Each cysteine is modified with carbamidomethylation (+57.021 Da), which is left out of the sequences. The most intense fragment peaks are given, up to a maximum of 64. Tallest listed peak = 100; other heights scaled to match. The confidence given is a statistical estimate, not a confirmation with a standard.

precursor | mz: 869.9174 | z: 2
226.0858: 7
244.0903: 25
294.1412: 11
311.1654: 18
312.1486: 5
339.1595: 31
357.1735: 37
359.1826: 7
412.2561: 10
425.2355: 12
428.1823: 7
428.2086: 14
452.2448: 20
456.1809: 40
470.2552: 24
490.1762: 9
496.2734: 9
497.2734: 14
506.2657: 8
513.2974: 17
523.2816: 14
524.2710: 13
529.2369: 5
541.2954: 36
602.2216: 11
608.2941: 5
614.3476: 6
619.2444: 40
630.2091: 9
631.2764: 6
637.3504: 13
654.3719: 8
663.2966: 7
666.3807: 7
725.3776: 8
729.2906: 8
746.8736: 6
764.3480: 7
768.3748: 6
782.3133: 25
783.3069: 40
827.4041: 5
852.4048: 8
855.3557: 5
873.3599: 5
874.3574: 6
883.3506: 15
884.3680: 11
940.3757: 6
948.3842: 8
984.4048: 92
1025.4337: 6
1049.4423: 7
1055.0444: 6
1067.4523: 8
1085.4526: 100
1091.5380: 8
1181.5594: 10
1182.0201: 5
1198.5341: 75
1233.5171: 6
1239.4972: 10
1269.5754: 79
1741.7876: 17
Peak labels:
m/z 226.0858: b2-H2O
m/z 244.0903: b2
m/z 357.1735: b3
m/z 412.2561: int NLLA
m/z 428.1823: int TYY
m/z 452.2448: b4-H2O
m/z 456.1809: y4
m/z 470.2552: b4
m/z 513.2974: a5
m/z 523.2816: b5-H2O
m/z 524.2710: b5-NH3
m/z 541.2954: b5
m/z 602.2216: y5-NH3
m/z 619.2444: y5
m/z 637.3504: b6-NH3
m/z 654.3719: b6
m/z 782.3133: y6
m/z 883.3506: y7
m/z 984.4048: y8
m/z 1067.4523: y9-H2O
m/z 1085.4526: y9
m/z 1198.5341: y10
m/z 1269.5754: y11
Interpretation: ENLLALTTTYYNEGH
Confidence in the match: 99%
Molecular formula: C77H115N19O27
Theoretical neutral mass: 1737.8210 Da
Precursor mass error: -0.4 ppm
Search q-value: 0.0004
Protein match: Epididymal-specific lipocalin-5 (Lcn5, A2AJB7)
Species: Mus musculus
Order not fixed by the main ion series: E1-N2, N12-H15

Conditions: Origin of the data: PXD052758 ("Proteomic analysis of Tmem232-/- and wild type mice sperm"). Sample from Mus musculus. The sample: material: sperm from caudal epididymis; time: 8 weeks old; multiplexed genotypes: Tmem232 knockout and wild type. Digestion enzyme: trypsin. Mass spectrometer used: timsTOF Pro. Fragment peaks have been charge-reduced to 1+ wherever their charge could be determined.